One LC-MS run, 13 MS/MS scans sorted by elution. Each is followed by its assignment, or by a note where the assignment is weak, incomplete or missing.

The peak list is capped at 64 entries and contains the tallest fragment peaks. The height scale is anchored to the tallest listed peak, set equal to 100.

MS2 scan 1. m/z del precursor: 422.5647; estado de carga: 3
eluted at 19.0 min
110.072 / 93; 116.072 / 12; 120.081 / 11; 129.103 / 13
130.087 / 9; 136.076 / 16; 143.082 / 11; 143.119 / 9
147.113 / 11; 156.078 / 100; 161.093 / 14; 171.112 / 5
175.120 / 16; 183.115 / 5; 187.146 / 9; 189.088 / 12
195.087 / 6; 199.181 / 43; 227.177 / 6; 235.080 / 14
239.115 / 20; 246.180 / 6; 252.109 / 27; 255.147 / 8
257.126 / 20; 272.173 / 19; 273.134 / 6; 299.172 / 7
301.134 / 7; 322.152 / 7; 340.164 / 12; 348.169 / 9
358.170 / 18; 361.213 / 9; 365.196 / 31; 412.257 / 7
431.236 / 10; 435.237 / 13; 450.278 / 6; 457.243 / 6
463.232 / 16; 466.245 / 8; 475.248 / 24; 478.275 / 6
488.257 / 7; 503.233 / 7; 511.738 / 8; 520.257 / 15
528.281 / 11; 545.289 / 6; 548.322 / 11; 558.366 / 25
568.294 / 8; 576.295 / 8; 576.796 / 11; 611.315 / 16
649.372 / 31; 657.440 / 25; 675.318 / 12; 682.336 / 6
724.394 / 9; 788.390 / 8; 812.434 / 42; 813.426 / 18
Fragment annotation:
mz,ion
110.072,immonium H
143.119,internal AV-28
156.078,y1
171.112,internal AV
199.181,a2
227.177,b2
239.115,y2-18
252.109,internal NH
257.126,y2
340.164,y3-18
358.170,y3
365.196,internal LNH
431.236,y8-64^2
457.243,y4
463.232,y8^2
478.275,b4
488.257,y9-64^2
511.738,y9-17^2
520.257,y9^2
528.281,y5
576.796,y10^2
611.315,y6-64
675.318,y6
First choice: LLNHIM(ox)AVTTH
Reliability: 99%
Mods: oxidation on M6
Cleavages seen: 10 of 10
Measured neutral mass: 1264.672 Da

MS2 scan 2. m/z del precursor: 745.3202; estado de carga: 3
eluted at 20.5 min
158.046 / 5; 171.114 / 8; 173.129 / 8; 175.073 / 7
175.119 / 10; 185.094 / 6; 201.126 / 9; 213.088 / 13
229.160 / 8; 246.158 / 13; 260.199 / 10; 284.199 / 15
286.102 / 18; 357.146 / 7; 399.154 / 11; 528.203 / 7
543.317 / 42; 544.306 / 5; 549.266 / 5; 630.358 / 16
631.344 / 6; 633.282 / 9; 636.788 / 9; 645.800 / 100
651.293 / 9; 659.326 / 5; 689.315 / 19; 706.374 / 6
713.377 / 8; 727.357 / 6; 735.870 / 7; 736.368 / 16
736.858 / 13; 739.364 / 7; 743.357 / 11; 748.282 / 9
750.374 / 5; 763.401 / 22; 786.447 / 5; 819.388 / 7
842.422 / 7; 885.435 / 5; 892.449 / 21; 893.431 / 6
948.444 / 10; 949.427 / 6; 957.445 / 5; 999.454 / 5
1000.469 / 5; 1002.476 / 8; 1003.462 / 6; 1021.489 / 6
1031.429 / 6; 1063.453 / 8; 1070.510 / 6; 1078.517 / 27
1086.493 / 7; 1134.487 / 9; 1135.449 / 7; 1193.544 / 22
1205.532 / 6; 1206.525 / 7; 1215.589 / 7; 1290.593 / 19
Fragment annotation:
mz,ion
158.046,b1
175.119,y1
246.158,y2
286.102,b2
357.146,b3
549.266,y5
743.357,y7
842.422,y8
957.445,y9
1086.493,y10
First choice: (fo)-EQAGGDATENFEDVGHSTDAR
Reliability: 40%
Measured neutral mass: 2232.939 Da

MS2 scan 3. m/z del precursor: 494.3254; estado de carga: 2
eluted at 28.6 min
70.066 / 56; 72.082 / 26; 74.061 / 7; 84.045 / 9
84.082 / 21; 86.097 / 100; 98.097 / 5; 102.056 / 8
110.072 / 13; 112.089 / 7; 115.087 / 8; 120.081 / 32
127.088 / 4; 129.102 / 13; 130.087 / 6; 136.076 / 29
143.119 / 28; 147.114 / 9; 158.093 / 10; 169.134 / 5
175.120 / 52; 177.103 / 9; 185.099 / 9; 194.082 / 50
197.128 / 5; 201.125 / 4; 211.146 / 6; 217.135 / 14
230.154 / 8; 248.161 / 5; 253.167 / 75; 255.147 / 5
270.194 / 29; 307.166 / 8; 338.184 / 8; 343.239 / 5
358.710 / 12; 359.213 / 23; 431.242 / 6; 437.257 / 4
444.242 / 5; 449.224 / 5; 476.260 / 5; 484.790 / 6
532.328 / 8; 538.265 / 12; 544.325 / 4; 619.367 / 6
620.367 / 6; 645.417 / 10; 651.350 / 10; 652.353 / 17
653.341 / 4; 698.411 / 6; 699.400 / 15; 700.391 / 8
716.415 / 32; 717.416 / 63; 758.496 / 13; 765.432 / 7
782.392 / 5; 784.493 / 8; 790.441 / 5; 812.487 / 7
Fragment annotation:
mz,ion
70.066,immonium P
86.097,immonium L/I
112.089,immonium R-17
120.081,immonium F
158.093,y1-17
175.120,y1
230.154,b2
255.147,y2-17
343.239,b3
532.328,y4
645.417,y5
758.496,y6
First choice: SK(me)LILFPR
Reliability: 35%
Measured neutral mass: 986.636 Da

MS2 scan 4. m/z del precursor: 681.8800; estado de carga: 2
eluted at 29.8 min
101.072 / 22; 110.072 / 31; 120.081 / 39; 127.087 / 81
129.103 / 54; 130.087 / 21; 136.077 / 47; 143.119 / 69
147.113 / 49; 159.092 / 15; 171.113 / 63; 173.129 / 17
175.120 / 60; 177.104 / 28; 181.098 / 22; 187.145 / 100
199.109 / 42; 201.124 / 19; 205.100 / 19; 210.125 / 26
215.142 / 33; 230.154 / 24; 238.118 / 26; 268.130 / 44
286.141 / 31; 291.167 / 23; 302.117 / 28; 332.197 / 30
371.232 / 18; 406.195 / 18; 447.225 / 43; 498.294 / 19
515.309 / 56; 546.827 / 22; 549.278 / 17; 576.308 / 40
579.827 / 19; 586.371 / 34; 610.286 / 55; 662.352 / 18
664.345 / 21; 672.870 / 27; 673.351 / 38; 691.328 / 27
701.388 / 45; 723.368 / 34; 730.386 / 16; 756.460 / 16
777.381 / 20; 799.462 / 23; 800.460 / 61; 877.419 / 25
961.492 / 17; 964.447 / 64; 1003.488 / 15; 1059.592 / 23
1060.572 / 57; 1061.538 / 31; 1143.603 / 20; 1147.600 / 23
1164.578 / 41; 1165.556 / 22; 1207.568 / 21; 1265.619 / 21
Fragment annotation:
mz,ion
120.081,immonium F
175.120,y1
177.104,a2
205.100,b2
286.141,internal VDA
498.294,y4-17
515.309,y9^2
579.827,y10^2
586.371,y5
662.352,b6
672.870,prec-18^2
673.351,prec-17^2
701.388,y6
777.381,b7
800.460,y7
961.492,b9
First choice: GFESK(me)VDAILNR
Reliability: 85%
Mods: methylation on K5
Cleavages seen: 7 of 11
Measured neutral mass: 1361.745 Da

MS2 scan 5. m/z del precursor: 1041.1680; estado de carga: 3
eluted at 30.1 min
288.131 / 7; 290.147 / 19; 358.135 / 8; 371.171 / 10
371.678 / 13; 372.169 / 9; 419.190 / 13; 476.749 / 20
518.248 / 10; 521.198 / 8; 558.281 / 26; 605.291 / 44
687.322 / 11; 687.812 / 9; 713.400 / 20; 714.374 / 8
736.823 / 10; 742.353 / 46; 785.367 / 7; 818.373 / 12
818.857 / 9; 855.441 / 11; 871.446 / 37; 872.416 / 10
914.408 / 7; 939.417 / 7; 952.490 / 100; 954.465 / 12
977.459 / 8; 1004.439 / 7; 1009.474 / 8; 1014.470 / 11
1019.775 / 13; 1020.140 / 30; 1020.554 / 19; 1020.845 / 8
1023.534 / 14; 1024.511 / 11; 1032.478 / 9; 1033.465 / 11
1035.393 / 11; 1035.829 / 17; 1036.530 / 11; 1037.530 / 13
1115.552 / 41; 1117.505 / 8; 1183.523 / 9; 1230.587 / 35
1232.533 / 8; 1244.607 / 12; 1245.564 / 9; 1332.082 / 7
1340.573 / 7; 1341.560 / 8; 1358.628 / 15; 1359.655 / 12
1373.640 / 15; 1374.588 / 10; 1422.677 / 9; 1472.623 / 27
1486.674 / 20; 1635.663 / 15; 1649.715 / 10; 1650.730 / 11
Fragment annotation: none
First choice: unidentified
Measured neutral mass: 3120.482 Da

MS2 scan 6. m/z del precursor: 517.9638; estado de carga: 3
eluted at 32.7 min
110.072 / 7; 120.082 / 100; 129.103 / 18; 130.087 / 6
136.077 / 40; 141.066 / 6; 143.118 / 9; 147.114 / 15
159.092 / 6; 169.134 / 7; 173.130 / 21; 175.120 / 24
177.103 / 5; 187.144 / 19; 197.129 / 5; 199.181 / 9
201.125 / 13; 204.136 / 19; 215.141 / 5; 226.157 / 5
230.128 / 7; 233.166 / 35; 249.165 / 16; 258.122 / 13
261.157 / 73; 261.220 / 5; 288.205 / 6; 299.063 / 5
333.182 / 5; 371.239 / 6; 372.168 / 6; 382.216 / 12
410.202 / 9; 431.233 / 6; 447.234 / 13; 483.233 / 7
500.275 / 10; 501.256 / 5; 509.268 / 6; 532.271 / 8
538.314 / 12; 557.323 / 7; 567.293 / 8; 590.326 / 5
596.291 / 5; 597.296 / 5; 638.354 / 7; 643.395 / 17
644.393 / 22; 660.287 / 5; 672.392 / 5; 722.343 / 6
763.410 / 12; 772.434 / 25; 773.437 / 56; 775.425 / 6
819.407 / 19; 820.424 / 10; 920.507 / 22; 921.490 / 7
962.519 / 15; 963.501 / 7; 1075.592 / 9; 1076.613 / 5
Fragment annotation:
mz,ion
129.103,y1-18
130.087,y1-17
136.077,immonium Y
147.114,y1
204.136,y2
249.165,a2
333.182,y3
538.314,y10^2
590.326,y5
638.354,y12^2
962.519,y9
1075.592,y10
First choice: LYSILGTTLK(me)DEGK
Reliability: 55%
Other candidates: LYSILGTTLKD(me)EGK (15%)
The fragments leave the site open.
Measured neutral mass: 1550.870 Da

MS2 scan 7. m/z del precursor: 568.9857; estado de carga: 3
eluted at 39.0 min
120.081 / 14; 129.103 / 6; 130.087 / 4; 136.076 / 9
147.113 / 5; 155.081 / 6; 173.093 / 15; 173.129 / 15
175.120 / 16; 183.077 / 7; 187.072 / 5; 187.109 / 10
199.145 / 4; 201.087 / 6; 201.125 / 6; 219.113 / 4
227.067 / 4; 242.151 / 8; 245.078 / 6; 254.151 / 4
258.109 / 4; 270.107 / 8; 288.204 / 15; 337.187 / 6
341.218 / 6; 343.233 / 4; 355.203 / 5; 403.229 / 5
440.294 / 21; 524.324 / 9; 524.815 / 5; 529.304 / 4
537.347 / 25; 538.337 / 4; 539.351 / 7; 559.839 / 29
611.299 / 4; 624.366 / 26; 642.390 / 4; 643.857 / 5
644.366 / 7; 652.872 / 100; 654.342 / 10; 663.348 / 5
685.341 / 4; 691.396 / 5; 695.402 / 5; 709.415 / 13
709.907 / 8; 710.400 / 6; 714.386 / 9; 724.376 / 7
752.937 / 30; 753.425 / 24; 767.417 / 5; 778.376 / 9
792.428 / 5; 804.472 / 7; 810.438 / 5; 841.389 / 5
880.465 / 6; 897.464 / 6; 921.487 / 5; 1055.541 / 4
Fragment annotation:
mz,ion
120.081,immonium F
173.093,a2
173.129,internal SL-28
175.120,y1
183.077,b2-18
187.072,internal GE
201.087,b2
201.125,internal SL
242.151,internal LQ
258.109,internal GEA
270.107,b3-18
288.204,y2
524.324,y8^2
559.839,y9^2
624.366,y10^2
643.857,y11-18^2
644.366,y11-17^2
652.872,y11^2
691.396,y5
709.415,y12^2
752.937,y13^2
804.472,y6
First choice: EASLGEASK(me2)LQQFLR
Reliability: 85%
Mods: dimethylation on K9
Cleavages seen: 10 of 14
Measured neutral mass: 1703.935 Da

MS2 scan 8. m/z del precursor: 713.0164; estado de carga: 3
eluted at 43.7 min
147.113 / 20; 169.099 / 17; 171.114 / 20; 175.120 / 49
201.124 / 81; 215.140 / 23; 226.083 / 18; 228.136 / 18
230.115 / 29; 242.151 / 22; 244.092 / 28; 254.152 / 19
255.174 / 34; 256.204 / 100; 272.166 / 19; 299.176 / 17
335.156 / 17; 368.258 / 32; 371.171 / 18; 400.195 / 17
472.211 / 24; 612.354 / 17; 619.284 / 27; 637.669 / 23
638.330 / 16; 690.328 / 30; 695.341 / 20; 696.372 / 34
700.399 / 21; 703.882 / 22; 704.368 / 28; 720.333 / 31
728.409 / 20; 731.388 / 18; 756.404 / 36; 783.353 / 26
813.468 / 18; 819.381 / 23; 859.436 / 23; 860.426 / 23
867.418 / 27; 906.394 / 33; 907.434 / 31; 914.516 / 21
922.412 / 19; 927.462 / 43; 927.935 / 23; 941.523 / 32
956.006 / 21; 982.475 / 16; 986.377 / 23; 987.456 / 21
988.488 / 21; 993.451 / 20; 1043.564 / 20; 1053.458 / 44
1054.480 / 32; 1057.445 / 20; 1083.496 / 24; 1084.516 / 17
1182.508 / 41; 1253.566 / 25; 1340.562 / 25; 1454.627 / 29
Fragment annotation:
mz,ion
171.114,b1
175.120,y1
256.204,a2
335.156,y2
472.211,y3
619.284,y4
690.328,y5
906.394,y7
1053.458,y8
1182.508,y9
1253.566,y10
1340.562,y11
1454.627,y12
First choice: (cam)-IIGTLQNSAEFSEAFHC(cam)R
Reliability: 85%
Mods: carbamidomethylation on the N-terminus and carbamidomethylation on C17
Cleavages seen: 12 of 17
Measured neutral mass: 2136.027 Da

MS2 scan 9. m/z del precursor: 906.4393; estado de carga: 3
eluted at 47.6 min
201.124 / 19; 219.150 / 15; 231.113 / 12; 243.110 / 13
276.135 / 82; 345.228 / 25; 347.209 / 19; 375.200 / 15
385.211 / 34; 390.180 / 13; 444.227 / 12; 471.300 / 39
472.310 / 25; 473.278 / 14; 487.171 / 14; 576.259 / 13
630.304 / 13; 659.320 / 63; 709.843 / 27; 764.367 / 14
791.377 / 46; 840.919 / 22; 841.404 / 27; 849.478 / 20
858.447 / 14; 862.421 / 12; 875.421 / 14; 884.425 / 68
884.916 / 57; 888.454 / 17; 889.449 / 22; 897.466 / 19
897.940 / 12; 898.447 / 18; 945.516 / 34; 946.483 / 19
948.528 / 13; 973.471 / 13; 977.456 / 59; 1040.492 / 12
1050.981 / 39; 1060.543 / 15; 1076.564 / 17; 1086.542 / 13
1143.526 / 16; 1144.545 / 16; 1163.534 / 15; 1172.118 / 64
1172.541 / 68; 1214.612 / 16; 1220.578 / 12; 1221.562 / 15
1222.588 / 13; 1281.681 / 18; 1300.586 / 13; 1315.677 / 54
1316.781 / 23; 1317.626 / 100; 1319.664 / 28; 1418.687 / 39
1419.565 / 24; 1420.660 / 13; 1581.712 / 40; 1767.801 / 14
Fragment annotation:
mz,ion
243.110,internal QN
276.135,b3
345.228,y3
347.209,a4
375.200,b4
390.180,internal GGQF
659.320,y11^2
709.843,y12^2
764.367,b8
791.377,y13^2
840.919,y14^2
875.421,y15-18^2
884.425,y15^2
945.516,y8
977.456,y16^2
1050.981,y17^2
1060.543,y9
1143.526,y19^2
1163.534,y20-17^2
1220.578,y10
1221.562,y21^2
1300.586,y11-17
1317.626,y11
1418.687,y12
1581.712,y13
1767.801,y15
First choice: AGFVGGQFWSVYTPC(cam)DTQNK(me)DAVR
Reliability: 65%
Other candidates: AGFVGGQFWSVYTPC(cam)DTQNKD(me)AVR (15%)
The fragments leave the site open.
Measured neutral mass: 2716.296 Da

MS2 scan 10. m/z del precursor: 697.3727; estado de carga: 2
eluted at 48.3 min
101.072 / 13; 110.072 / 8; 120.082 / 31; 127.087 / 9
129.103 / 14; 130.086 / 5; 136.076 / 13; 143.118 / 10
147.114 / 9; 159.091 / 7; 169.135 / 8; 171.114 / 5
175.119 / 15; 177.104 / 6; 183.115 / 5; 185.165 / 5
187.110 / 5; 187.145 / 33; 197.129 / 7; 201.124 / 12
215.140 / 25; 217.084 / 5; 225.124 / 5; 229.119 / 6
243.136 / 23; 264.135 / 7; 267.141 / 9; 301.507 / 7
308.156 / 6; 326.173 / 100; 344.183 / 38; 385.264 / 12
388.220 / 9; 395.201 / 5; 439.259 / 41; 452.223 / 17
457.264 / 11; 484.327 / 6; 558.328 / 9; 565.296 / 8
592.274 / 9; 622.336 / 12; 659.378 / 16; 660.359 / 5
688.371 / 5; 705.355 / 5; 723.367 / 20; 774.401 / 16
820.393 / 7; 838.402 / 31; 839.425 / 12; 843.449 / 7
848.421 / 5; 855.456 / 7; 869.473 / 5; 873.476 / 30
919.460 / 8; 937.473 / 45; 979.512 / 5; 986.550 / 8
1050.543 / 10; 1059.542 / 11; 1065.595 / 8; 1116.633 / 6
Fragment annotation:
mz,ion
129.103,y1-18
130.086,y1-17
143.118,internal GI-28
147.114,y1
171.114,internal GI
215.140,a2
217.084,internal DT
225.124,b2-18
243.136,b2
326.173,b3-18
344.183,b3
388.220,y4-64
395.201,y3
439.259,b4-18
452.223,y4
457.264,b4
558.328,y6-64
565.296,y5
622.336,y6
659.378,y7-64
688.371,prec-18^2
705.355,y7-18
723.367,y7
774.401,y8-64
820.393,y8-18
838.402,y8
873.476,y9-64
919.460,y9-18
937.473,y9
1050.543,y10
First choice: (fo)-TLTIVDTGIGM(ox)TK
Reliability: 90%
Mods: formylation on the N-terminus and oxidation on M11
Cleavages seen: 10 of 12
Measured neutral mass: 1392.731 Da

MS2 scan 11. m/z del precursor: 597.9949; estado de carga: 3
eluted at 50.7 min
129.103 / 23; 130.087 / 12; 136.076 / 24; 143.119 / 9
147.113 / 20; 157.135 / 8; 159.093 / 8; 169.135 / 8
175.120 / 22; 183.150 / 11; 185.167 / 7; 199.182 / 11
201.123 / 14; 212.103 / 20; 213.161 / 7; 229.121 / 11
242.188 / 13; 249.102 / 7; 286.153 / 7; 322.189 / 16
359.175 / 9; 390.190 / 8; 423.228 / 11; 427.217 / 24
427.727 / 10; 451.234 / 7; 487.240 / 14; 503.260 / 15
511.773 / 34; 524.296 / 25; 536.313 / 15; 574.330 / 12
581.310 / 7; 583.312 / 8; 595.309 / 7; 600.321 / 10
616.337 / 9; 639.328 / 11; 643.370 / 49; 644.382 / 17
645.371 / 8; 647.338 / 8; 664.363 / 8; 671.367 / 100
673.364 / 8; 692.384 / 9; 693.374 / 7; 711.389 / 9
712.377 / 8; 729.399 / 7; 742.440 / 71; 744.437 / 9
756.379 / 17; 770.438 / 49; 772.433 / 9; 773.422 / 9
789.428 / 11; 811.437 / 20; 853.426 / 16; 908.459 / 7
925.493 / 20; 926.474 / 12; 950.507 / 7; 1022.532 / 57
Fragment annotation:
mz,ion
129.103,y1-18
130.087,y1-17
147.113,y1
212.103,internal PGG
359.175,internal PNF
423.228,y3
503.260,y8-17^2
511.773,y8^2
524.296,b6
536.313,y4
600.321,internal PNFQL
643.370,a7
647.338,y5-17
664.363,y5
671.367,b7
742.440,a8
770.438,b8
811.437,y6
908.459,y7-17
925.493,y7
1022.532,y8
First choice: VRPGGGFVPNFQLFEK
Reliability: 99%
Mods: none
Cleavages seen: 9 of 15
Measured neutral mass: 1790.963 Da

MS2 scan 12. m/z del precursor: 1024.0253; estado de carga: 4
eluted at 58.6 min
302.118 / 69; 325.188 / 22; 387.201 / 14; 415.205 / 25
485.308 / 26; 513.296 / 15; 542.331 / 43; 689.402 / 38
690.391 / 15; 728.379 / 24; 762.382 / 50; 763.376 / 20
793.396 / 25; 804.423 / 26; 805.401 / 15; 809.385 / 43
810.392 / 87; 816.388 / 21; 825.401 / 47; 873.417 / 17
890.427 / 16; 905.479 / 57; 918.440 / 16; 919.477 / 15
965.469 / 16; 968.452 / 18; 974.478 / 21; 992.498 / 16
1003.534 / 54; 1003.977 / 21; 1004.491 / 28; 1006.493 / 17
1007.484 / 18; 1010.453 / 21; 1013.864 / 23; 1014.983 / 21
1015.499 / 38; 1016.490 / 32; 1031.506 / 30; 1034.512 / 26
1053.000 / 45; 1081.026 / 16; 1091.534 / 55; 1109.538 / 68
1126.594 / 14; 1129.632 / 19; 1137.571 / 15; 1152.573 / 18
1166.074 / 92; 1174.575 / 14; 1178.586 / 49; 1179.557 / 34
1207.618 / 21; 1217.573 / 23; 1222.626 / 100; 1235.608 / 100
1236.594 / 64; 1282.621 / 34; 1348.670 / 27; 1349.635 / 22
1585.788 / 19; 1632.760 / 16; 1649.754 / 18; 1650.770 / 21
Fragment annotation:
mz,ion
302.118,internal P(ox)GM
485.308,y4
542.331,y5
689.402,y6
804.423,y7
816.388,y16-18^2
825.401,y16^2
873.417,y17-17^2
890.427,b17-18^2
905.479,y8
1004.491,y29^3
1016.490,y9-18
1034.512,y9
1053.000,b20^2
1091.534,y10
1109.538,b21^2
1166.074,b22^2
1178.586,y11
1217.573,y12-18
1222.626,b23^2
1235.608,y12
1348.670,y13
1585.788,b31-18^2
1632.760,y16-17
1649.754,y16
1650.770,y16 M+1
First choice: VAVN(deam)GVQLHYQQTGEGDHAVLLLP(ox)GMLGSGETDFGPQLK
Reliability: 70%
Other candidates: VAVN(deam)GVQLHYQQTGEGDHAVLLLPGM(ox)LGSGETDFGPQLK (15%)
The fragments leave the site open.
Measured neutral mass: 4092.072 Da

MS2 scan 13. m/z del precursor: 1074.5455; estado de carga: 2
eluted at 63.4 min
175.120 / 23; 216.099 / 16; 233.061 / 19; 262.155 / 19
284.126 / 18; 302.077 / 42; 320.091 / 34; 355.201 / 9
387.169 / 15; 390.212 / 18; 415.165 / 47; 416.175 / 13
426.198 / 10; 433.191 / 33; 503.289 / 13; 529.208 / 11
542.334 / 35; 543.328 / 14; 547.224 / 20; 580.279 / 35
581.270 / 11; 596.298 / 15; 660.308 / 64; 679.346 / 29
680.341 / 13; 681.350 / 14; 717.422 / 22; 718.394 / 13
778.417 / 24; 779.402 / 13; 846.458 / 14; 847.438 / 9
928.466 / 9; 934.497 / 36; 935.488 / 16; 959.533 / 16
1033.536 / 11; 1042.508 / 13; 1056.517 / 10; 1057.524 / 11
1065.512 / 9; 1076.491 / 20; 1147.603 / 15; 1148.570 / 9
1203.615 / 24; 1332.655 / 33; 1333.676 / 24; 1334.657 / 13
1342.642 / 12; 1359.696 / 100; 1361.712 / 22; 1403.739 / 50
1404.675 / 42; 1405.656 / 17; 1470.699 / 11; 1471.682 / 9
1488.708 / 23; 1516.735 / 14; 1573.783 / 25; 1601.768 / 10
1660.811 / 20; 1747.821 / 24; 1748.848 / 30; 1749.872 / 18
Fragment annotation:
mz,ion
175.120,y1
262.155,y2
284.126,b3-18
390.212,y3
503.289,y4
717.422,y6
778.417,y14-18^2
846.458,y7
959.533,y8
1065.512,prec-18^2
1203.615,y10
1332.655,y11
1573.783,y14
1660.811,y15
First choice: VN(deam)SVSSGLAEEDLETLLQSR
Reliability: 90%
Mods: deamidation on N2
Cleavages seen: 11 of 19
Measured neutral mass: 2147.076 Da

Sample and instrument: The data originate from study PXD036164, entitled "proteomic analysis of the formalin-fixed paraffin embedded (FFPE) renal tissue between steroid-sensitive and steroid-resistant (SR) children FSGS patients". The biological material was derived from Homo sapiens. Sample conditions: material: kidney biopsy, formalin-fixed paraffin-embedded; clinical group: focal segmental glomerulosclerosis (children). Enzyme used for proteolysis: trypsin. Acquisition details: instrument Q Exactive HF, fragmentation HCD.